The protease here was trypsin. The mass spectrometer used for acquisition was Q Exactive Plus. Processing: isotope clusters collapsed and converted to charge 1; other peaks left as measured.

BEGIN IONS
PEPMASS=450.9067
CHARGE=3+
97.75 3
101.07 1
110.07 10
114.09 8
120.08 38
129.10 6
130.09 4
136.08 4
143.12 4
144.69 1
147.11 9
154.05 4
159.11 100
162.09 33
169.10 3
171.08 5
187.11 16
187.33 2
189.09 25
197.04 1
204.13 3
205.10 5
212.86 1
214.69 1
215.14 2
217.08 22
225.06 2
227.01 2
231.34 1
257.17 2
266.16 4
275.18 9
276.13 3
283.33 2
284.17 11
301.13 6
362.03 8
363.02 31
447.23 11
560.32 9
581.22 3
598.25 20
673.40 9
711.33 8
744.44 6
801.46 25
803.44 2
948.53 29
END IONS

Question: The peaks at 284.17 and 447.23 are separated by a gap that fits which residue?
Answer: Peak-to-peak difference 163.06; matches tyrosine (Y), residue mass 163.06.

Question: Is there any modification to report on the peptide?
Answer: The answer is no.

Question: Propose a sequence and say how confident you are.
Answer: SVSEFGALLYHK
Confidence: confident
Not ruled out: none found

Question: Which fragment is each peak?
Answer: 147.11 (y1+), 284.17 (y2+), 447.23 (y3+), 560.32 (y4+), 673.40 (y5+), 744.44 (y6+), 801.46 (y7+), 948.53 (y8+), 187.11 (b2+), 129.10 (y1-H2O+), 130.09 (y1-NH3+), 266.16 (y2-H2O+), 169.10 (b2-H2O+), 159.11 (a2+), 189.09 (SE-CO internal), 205.10 (FG internal), 217.08 (SE internal), 276.13 (FGA internal), 301.13 (YH internal), 110.07 (Imm-H), 120.08 (Imm-F), 136.08 (Imm-Y)

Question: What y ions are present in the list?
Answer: y1, y2, y3, y4, y5, y6, y7 and y8.

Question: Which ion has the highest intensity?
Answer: Ion a2+ is the peak at m/z 159.11: the first 2 residues (SV), charge 1+, minus CO.

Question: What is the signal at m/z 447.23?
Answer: The peak at m/z 447.23 comes from y3+, that is, the last 3 residues (YHK), charge 1+.